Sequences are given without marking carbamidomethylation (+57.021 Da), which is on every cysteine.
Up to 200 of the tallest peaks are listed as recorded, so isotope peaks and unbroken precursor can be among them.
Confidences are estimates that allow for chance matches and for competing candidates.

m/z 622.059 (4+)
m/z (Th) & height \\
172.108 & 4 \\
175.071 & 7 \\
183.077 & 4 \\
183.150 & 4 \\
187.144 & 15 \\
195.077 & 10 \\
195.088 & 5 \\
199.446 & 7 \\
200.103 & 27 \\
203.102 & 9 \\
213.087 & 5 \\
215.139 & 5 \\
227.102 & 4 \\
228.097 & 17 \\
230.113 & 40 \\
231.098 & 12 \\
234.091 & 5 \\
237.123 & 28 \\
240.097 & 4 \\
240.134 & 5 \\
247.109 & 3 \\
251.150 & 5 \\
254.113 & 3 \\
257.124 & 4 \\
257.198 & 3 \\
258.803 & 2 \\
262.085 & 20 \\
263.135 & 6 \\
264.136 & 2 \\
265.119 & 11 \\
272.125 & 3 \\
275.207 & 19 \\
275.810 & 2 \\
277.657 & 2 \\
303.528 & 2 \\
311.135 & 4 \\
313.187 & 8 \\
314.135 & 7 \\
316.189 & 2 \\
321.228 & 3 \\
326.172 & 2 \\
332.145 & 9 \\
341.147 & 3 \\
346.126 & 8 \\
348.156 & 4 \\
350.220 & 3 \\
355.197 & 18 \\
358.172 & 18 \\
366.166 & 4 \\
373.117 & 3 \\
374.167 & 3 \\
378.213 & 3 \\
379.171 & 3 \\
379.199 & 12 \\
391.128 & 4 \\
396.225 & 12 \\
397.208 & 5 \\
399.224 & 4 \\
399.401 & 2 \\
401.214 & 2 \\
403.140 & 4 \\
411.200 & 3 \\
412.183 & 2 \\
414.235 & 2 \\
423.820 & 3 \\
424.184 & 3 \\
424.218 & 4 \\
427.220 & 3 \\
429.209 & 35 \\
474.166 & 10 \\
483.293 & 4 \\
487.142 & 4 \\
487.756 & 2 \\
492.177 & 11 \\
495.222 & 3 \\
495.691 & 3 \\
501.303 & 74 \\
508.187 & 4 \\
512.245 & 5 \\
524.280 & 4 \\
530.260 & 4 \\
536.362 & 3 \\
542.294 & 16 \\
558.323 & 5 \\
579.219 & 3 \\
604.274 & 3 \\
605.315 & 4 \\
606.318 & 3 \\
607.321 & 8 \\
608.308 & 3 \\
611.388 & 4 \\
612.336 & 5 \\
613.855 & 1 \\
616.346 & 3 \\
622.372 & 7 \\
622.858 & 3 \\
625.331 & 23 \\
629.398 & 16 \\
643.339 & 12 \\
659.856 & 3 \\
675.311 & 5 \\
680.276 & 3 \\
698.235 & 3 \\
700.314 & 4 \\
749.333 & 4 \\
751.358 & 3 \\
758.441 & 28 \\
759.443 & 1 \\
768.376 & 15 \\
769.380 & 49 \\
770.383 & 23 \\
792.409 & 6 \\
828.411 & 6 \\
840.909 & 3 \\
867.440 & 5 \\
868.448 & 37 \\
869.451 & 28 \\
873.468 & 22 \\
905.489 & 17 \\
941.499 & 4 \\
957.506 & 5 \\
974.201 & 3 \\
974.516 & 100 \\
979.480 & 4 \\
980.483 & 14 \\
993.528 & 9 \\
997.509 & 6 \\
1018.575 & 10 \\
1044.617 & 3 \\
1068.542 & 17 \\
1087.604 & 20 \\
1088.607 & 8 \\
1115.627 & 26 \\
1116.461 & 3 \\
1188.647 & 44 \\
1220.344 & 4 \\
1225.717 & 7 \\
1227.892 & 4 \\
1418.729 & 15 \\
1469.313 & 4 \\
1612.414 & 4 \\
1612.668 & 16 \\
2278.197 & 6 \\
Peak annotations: 275.207: y2, 501.303: y4, 629.398: y5, 758.441: y6, 873.468: y7, 974.516: y8, 487.756: y8(2+), 1087.604: y9, 1188.647: y10, 1418.729: y12, 230.113: b2, 358.172: b3, 429.209: b4, 542.294: b5, 643.339: b6, 257.198: y2-H2O, 483.293: y4-H2O, 611.388: y5-H2O, 213.087: b2-NH3, 341.147: b3-NH3, 411.200: b4-H2O, 412.183: b4-NH3, 524.280: b5-H2O, 625.331: b6-H2O, 401.214: a4, 172.108: internal-QA-CO, 187.144: internal-IT-CO, 200.103: internal-QA, 203.102: internal-TE-CO, 215.139: internal-IT, 227.102: internal-PE, 231.098: internal-TE, 234.091: internal-TC-CO, 237.123: internal-TY-CO, 247.109: internal-TY-H2O, 257.124: internal-QQ, 262.085: internal-TC, 265.119: internal-TY, 313.187: internal-QAI, 314.135: internal-TET-H2O, 316.189: internal-TIT, 332.145: internal-TET, 346.126: internal-TDE, 348.156: internal-TYT-H2O, 355.197: internal-EKP, 366.166: internal-TYT, 373.117: internal-CTE-H2O, 391.128: internal-CTE, 414.235: internal-QAIT, 492.177: internal-TCTE, 759.443: y6 iso1, 1088.607: y9 iso1
Leading candidate: TQQAITYTCTETITDEKPEKK (very high, 99%)
Modifications: only the fixed ones; Calculated mass: 2484.2054 Da; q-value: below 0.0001; Measured neutral mass: 2484.207 Da; Order taken from the database: T1-Q2, Y7-C9, T10-E11, P18-E19
Likely also present: SSAQVYDETLK/2 at m/z 620.81, with 175.071: b2, 374.167: b4, 605.315: y5, 768.376: y6, 867.440: y7

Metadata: The sample under study is from Schistosoma mansoni. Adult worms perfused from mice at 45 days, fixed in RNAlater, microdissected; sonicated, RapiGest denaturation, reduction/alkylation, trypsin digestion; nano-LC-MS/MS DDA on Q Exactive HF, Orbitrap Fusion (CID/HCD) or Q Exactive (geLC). Recorded for this sample: material: esophageal fragment; time: adult, 45 days after mouse infection. The enzyme used for digestion was trypsin.